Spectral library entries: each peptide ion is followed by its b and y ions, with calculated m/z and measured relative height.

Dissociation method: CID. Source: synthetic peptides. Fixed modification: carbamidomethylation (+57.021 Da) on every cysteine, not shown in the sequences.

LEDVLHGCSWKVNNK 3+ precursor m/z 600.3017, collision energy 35
243.134:90 [b_2] 261.156:10 [y_2] 358.161:100 [b_3] 375.199:30 [y_3] 394.724:10 [y_6(2+)]
438.240:10 [y_7(2+)] 457.229:40 [b_4] 462.716:10 [b_8(2+)] 474.267:50 [y_4] 518.256:10 [y_8(2+)]
546.766:200 [y_9(2+)] 570.313:40 [b_5] 615.296:300 [y_10(2+)] 663.319:40 [b_11(2+)] 671.838:320 [y_11(2+)]
707.372:60 [b_6] 712.853:30 [b_12(2+)] 721.372:160 [y_12(2+)] 764.394:10 [b_7] 769.875:50 [b_13(2+)]
778.886:999 [y_13(2+)] 788.441:20 [y_6] 826.896:40 [b_14(2+)] 843.407:230 [y_14(2+)] 875.473:10 [y_7]
924.424:10 [b_8] 1035.504:10 [y_8] 1092.526:30 [y_9] 1197.536:10 [b_10]

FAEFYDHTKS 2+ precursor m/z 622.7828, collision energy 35
219.113:390 [b_2] 234.145:60 [y_2] 335.193:110 [y_3] 348.155:380 [b_3] 449.209:50 [y_7(2+)]
455.690:10 [b_7(2+)] 472.251:220 [y_4] 495.224:280 [b_4] 513.730:440 [y_8(2+)] 549.249:280 [y_9(2+)]
570.261:999 [b_9(2+)] 587.278:290 [y_5] 658.287:70 [b_5] 750.342:609 [y_6] 773.314:120 [b_6]
897.410:709 [y_7] 910.373:240 [b_7] 1011.421:230 [b_8] 1026.453:509 [y_8] 1097.490:70 [y_9]

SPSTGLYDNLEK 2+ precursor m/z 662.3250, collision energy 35
272.124:50 [b_3] 276.155:50 [y_2] 373.172:50 [b_4] 389.239:40 [y_3] 430.193:60 [b_5]
503.282:220 [y_4] 526.767:60 [y_9(2+)] 543.277:180 [b_6] 570.283:140 [y_10(2+)] 618.309:599 [y_5]
706.341:60 [b_7] 781.373:999 [y_6] 821.368:120 [b_8] 894.457:370 [y_7] 935.411:30 [b_9]
951.478:929 [y_8] 1048.495:50 [b_10] 1052.526:370 [y_9] 1139.558:370 [y_10] 1177.537:80 [b_11]

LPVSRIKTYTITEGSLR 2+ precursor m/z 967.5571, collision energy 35
432.257:583 [y_4] 448.290:83 [b_8(2+)] 529.821:83 [b_9(2+)] 553.346:250 [b_5] 662.347:250 [y_6]
687.411:166 [b_12(2+)] 751.932:583 [b_13(2+)] 769.438:166 [y_13(2+)] 775.431:250 [y_7] 780.443:166 [b_14(2+)]
794.525:333 [b_7] 812.954:333 [y_14(2+)] 862.489:333 [y_15(2+)] 876.479:333 [y_8] 880.501:666 [b_16(2+)]
895.572:250 [b_8] 911.015:999 [y_16(2+)] 1039.542:416 [y_9] 1058.636:333 [b_9] 1140.589:416 [y_10]
1159.683:166 [b_10] 1268.684:416 [y_11] 1272.767:166 [b_11] 1381.769:583 [y_12] 1502.858:666 [b_13]
1646.911:83 [b_15] 1759.995:749 [b_16]

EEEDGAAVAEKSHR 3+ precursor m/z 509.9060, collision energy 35
175.119:40 [y_1] 264.156:40 [y_4(2+)] 312.178:20 [y_2] 328.677:20 [y_5(2+)] 364.196:360 [y_6(2+)]
399.210:60 [y_3] 413.730:180 [y_7(2+)] 449.249:739 [y_8(2+)] 484.767:559 [y_9(2+)] 513.278:779 [y_10(2+)]
527.305:40 [y_4] 570.791:999 [y_11(2+)] 635.313:599 [y_12(2+)] 656.347:40 [y_5] 727.385:40 [y_6]

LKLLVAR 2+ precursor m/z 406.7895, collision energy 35
175.119:110 [y_1] 242.186:290 [b_2] 246.156:120 [y_2] 284.215:20 [b_5(2+)] 286.200:10 [y_5(2+)]
319.734:10 [b_6(2+)] 345.224:160 [y_3] 350.247:170 [y_6(2+)] 355.270:140 [b_3] 458.309:300 [y_4]
468.354:40 [b_4] 567.423:30 [b_5] 571.393:999 [y_5] 638.460:20 [b_6] 699.488:10 [y_6]

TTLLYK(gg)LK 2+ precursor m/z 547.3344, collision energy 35
203.103:120 [b_2] 260.197:60 [y_2] 316.187:170 [b_3] 429.271:180 [b_4] 446.287:290 [y_6(2+)]
496.811:40 [y_7(2+)] 502.335:300 [y_3] 592.334:50 [b_5] 665.398:999 [y_4] 778.482:519 [y_5]
834.472:80 [b_6] 891.566:559 [y_6] 947.556:100 [b_7]

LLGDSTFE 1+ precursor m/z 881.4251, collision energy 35
284.197:60 [b_3] 295.129:180 [y_2] 396.177:60 [y_3] 399.224:350 [b_4] 483.209:160 [y_4]
486.256:210 [b_5] 587.304:460 [b_6] 598.235:40 [y_5] 655.257:609 [y_6] 734.372:999 [b_7]
768.341:140 [y_7]

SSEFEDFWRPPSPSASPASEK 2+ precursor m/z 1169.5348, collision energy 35
363.187:30 [y_3] 434.225:20 [y_4] 451.182:10 [b_4] 531.277:210 [y_5] 580.225:20 [b_5]
618.309:100 [y_6] 655.839:20 [y_13(2+)] 689.346:40 [y_7] 695.252:50 [b_6] 748.878:40 [y_14(2+)]
776.378:20 [y_8] 822.412:699 [y_15(2+)] 825.365:20 [b_14(2+)] 842.320:40 [b_7] 873.431:270 [y_9]
879.926:290 [y_16(2+)] 904.400:20 [b_16(2+)] 944.447:90 [y_17(2+)] 960.463:90 [y_10] 1017.981:400 [y_18(2+)]
1028.400:100 [b_8] 1031.961:20 [b_19(2+)] 1057.516:70 [y_11] 1082.503:100 [y_19(2+)] 1096.482:100 [b_20(2+)]
1126.019:60 [y_20(2+)] 1154.569:929 [y_12] 1184.501:999 [b_9] 1281.553:60 [b_10] 1310.670:609 [y_13]
1378.606:10 [b_11] 1465.638:280 [b_12] 1496.749:320 [y_14] 1643.818:250 [y_15] 1649.723:50 [b_14]
1720.760:160 [b_15] 1758.845:80 [y_16] 1807.792:310 [b_16] 1887.887:30 [y_17] 1975.882:70 [b_18]

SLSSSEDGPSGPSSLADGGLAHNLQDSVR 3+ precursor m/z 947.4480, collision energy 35
361.219:60 [y_3] 476.246:20 [y_4] 484.749:20 [y_8(2+)] 520.268:20 [y_9(2+)] 576.810:20 [y_10(2+)]
591.262:40 [b_6] 604.305:20 [y_5] 605.320:20 [y_11(2+)] 633.831:270 [y_12(2+)] 691.345:310 [y_13(2+)]
706.289:140 [b_7] 717.389:80 [y_6] 726.863:270 [y_14(2+)] 763.310:90 [b_8] 783.405:100 [y_15(2+)]
826.921:160 [y_16(2+)] 831.432:70 [y_7] 860.363:30 [b_9] 870.437:10 [y_17(2+)] 918.964:509 [y_18(2+)]
968.491:100 [y_8] 990.990:40 [y_20(2+)] 1004.417:50 [b_11] 1005.456:30 [b_22(2+)] 1039.528:789 [y_9]
1062.477:40 [b_23(2+)] 1068.027:999 [y_22(2+)] 1119.019:40 [b_24(2+)] 1125.541:819 [y_23(2+)] 1152.612:40 [y_10]
1183.049:30 [b_25(2+)] 1188.501:20 [b_13] 1190.062:300 [y_24(2+)] 1233.578:310 [y_25(2+)] 1240.562:70 [b_26(2+)]
1266.655:150 [y_12] 1275.534:20 [b_14] 1277.094:210 [y_26(2+)] 1284.078:10 [b_27(2+)] 1320.610:330 [y_27(2+)]
1333.612:20 [b_28(2+)] 1381.682:60 [y_13] 1388.618:20 [b_15] 1452.719:10 [y_14] 1459.655:80 [b_16]
1574.682:60 [b_17]

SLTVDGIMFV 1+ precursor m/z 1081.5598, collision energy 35
396.195:43 [y_3] 509.279:22 [y_4] 516.266:109 [b_5] 566.301:109 [y_5] 573.288:43 [b_6]
681.328:217 [y_6] 686.372:586 [b_7] 780.396:87 [y_7] 817.412:543 [b_8] 881.444:239 [y_8]
964.481:999 [b_9]